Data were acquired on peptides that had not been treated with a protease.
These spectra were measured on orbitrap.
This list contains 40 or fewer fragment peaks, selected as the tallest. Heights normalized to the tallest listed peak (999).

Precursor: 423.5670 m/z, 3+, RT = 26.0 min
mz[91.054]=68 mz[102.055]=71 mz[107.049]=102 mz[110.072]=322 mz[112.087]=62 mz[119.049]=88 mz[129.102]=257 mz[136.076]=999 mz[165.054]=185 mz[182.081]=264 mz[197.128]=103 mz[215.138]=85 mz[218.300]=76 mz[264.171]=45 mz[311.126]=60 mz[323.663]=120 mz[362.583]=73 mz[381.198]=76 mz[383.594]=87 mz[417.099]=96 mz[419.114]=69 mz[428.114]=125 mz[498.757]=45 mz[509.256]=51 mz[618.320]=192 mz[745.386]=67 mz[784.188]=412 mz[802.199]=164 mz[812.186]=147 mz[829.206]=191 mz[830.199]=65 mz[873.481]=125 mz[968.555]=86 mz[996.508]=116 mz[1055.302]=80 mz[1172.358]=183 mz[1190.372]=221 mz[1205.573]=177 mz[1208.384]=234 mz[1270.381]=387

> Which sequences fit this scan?
* RSHQHVKITY | 0.99

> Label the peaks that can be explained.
{"182.081": "y(1)", "381.198": "b(3)", "509.256": "b(4)", "323.663": "b(5)++", "745.386": "b(6)", "873.481": "b(7)", "968.555": "b(8)-H2O", "110.072": "Imm-H", "112.087": "Imm-R-NH3", "136.076": "Imm-Y"}

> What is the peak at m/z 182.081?
Identity of m/z 182.081: y(1) - the last residue (Y), charge 1+.

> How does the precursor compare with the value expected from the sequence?
With a calculated m/z of 423.5668, the error comes to +0.5 ppm.

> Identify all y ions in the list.
y1.